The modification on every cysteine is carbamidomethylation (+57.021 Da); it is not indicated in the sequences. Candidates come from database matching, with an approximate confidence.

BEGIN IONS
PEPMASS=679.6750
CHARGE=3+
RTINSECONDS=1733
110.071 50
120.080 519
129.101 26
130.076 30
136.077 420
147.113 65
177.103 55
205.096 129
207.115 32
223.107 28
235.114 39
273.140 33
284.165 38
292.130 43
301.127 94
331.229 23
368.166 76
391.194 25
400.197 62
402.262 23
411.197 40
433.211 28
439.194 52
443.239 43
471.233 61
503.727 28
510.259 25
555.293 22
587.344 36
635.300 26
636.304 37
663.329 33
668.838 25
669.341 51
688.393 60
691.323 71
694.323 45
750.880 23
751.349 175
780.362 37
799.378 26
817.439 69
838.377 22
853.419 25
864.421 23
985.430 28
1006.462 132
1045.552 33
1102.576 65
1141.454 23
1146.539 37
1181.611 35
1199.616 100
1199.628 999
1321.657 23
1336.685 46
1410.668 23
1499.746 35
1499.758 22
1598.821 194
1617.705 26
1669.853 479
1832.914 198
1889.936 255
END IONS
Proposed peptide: FGYAVYHPGVEETANAALK (firm, 99%)
Mods: none | Elemental formula: C94H137N23O28 | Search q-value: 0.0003 | Protein match: Elongation factor 1-gamma-like (E5676_scaffold18G001000, A0A5A7UZA7) | Neutral mass: 2036.003 Da
Identified fragments:
H immonium	110.071
F immonium	120.080
y1-18	129.101
Y immonium	136.077
y1	147.113
a2	177.103
b2	205.096
GYA internal	292.130
YH internal	301.127
y3	331.229
b3	368.166
GYAV internal	391.194
VYH internal	400.197
b4	439.194
AVYH internal	471.233
y6	587.344
y13^2	668.838
y7	688.393
y8	817.439
b7	838.377
y10	1045.552
y11	1102.576
y12-18	1181.611
y12	1199.628
y13	1336.685
y14	1499.746
y15	1598.821
b15-18	1617.705
y16	1669.853
y17	1832.914
y18	1889.936

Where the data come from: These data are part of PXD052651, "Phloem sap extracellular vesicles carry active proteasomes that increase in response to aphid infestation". The sample analysed here came from Cucumis melo var. momordica. Recorded for this sample: material: phloem sap extracellular vesicles. Proteins were proteolysed with trypsin. Instrument of acquisition: TripleTOF 5600.